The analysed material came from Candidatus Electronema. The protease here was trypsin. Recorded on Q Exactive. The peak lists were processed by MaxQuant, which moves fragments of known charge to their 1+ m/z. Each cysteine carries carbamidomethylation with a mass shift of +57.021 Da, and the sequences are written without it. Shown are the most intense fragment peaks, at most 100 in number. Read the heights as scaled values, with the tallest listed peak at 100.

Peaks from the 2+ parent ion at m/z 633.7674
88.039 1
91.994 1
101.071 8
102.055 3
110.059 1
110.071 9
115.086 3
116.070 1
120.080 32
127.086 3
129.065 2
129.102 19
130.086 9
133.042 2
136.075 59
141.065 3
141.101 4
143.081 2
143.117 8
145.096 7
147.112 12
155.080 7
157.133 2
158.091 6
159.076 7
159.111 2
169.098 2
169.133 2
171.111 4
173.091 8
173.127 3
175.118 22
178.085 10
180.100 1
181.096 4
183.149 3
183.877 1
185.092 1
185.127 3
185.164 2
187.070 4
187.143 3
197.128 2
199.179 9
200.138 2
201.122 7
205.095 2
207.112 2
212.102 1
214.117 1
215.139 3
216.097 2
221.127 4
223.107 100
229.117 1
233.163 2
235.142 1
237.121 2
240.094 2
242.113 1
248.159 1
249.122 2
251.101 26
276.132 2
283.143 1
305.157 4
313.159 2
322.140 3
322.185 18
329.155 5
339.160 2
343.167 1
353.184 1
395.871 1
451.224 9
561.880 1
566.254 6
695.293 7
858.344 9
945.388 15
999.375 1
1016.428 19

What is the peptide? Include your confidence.
SYASYEDEFR
Reliability: 0.99

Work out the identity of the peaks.
y1 +R 175.118 | y2 +F 322.185 | y3 +E 451.224 | y4 +D 566.254 | y5 +E 695.293 | y7 +SY 945.388 | y8 +A 1016.428 | b2 +SY 251.101 | b3 +A 322.140 | y1-NH3 158.091 | y2-NH3 305.157 | a2 223.107 | AS-H2O internal 141.065 | AS internal 159.076 | D immonium 88.039 | E immonium 102.055 | F immonium 120.080 | Y immonium 136.075